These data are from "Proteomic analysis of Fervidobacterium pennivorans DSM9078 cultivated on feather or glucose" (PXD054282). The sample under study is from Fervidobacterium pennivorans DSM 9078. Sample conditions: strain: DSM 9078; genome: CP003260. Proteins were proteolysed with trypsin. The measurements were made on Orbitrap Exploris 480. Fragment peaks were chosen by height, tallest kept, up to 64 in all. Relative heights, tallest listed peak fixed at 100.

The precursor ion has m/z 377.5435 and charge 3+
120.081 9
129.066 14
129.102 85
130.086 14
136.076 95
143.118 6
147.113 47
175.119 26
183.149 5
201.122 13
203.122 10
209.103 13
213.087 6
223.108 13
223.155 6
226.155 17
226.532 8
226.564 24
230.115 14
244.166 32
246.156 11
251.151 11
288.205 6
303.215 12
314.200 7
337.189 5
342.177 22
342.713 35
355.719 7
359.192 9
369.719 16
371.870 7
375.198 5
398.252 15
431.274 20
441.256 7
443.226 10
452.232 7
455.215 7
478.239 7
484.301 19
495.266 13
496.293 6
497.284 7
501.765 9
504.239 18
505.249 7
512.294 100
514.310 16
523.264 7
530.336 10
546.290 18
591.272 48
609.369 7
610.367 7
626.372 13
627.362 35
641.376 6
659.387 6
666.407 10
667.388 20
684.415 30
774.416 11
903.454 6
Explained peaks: y1 (175.119), y2 (303.215), p-17^3 (371.870), y3 (431.274), y7-18^2 (443.226), y7^2 (452.232), b4-17 (455.215), y8^2 (501.765), y4 (530.336), y5-18 (641.376), y5 (659.387), y6 (774.416), y7 (903.454)
Likeliest peptide: KVEDEVQKR
Conf.: 90%
Lower-ranked matches: nothing close
PTMs: none | Molecular formula: C47H83N15O17 | Precursor error: -0.4 ppm | Bond coverage: 8 of 8 | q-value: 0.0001 | Source protein: S-layer protein (Ferpe_0956, H9UC23) | Protein's organism: Fervidobacterium pennivorans